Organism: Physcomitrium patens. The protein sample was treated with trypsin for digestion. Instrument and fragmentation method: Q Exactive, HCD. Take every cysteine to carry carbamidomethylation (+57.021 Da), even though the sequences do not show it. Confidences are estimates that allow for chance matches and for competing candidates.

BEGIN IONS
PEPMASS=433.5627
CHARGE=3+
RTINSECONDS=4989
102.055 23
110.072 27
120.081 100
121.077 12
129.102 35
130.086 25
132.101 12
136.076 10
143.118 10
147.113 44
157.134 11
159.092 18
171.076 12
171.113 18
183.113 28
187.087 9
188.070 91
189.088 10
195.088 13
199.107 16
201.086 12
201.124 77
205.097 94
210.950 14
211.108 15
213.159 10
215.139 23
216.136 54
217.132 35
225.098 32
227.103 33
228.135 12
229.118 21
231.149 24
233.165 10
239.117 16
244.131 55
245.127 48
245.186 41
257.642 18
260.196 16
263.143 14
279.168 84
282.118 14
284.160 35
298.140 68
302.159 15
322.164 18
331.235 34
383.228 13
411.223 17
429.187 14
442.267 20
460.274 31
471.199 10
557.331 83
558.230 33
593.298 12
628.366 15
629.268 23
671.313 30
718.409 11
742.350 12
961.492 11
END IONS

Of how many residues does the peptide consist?
It has 12 residues.

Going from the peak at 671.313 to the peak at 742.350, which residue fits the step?
The distance between the peaks is 71.037, which fits the residue mass of alanine (A), 71.037.

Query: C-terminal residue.
Lysine, K.

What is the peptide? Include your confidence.
ISHGFEAPEALK
Confidence: 99%

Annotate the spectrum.
147.113: y1+, 260.196: y2+, 331.235: y3+, 460.274: y4+, 557.331: y5+, 279.168: y5++, 628.366: y6+, 961.492: y9+, 593.298: y11++, 201.124: b2+, 671.313: b6+, 742.350: b7+, 129.102: y1-H2O+, 130.086: y1-NH3+, 442.267: y4-H2O+, 183.113: b2-H2O+, 282.118: internal SHG, 298.140: internal EAP, 411.223: internal PEAL, 429.187: internal SHGF, 471.199: internal HGFE, 102.055: E immonium, 110.072: H immonium, 120.081: F immonium

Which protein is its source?
Serpin domain-containing protein (LOC112293975, A0A2K1L3A3), residues 283 to 294.

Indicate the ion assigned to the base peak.
At m/z 120.081 the ion is F immonium, which denotes the immonium ion of phenylalanine.

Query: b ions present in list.
b2, b6 and b7.